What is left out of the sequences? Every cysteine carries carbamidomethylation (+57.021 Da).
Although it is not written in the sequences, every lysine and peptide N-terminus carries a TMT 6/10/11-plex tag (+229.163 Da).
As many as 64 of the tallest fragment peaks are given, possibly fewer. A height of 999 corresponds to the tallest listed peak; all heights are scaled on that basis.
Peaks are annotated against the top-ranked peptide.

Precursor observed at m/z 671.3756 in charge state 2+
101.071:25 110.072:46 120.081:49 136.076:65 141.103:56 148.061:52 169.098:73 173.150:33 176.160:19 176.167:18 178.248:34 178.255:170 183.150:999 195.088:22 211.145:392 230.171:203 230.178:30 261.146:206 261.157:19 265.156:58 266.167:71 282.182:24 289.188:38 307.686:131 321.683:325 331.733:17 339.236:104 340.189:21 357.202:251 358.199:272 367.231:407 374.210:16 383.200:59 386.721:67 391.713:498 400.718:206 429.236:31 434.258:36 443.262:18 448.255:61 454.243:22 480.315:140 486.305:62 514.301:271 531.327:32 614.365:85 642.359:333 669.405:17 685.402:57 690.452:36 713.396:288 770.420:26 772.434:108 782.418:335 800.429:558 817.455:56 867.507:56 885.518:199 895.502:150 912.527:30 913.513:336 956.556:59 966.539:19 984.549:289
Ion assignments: 101.071 [Q immonium], 110.072 [H immonium], 120.081 [F immonium], 141.103 [internal AP-CO], 148.061 [y(1)], 169.098 [internal AP], 183.150 [internal PI-CO], 211.145 [internal PI], 230.171 [intact tag], 261.146 [y(2)], 282.182 [internal LAP], 339.236 [a(1)], 340.189 [y(3)-H2O], 358.199 [y(3)], 367.231 [b(1)], 391.713 [b(5)-H2O²⁺], 400.718 [b(5)²⁺], 429.236 [y(4)], 448.255 [b(6)-H2O²⁺], 486.305 [a(2)], 514.301 [b(2)], 614.365 [a(3)], 642.359 [b(3)], 685.402 [a(4)], 713.396 [b(4)], 772.434 [a(5)], 782.418 [b(5)-H2O], 800.429 [b(5)], 885.518 [a(6)], 895.502 [b(6)-H2O], 913.513 [b(6)], 956.556 [a(7)], 966.539 [b(7)-H2O], 984.549 [b(7)]
Interpretation: HFQASLAPIE
Confidence in the match: high
Modified residues: only the fixed ones
Molecular formula: C59[13C]4H97N14[15N]O17
Intensity explained: 78%
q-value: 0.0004
Protein's organism: Desulfitobacterium hafniense
Observed mass: 1340.737 Da
Order not fixed by the main ion series: none

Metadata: The material is from Desulfitobacterium hafniense DCB-2. Sample conditions: strain: DCB-2; material: cells; extract: OFF-Gel peptide fraction; fraction: 04. Proteins were subjected to digestion with trypsin. MS instrument: Orbitrap Fusion Lumos | fragmentation: HCD.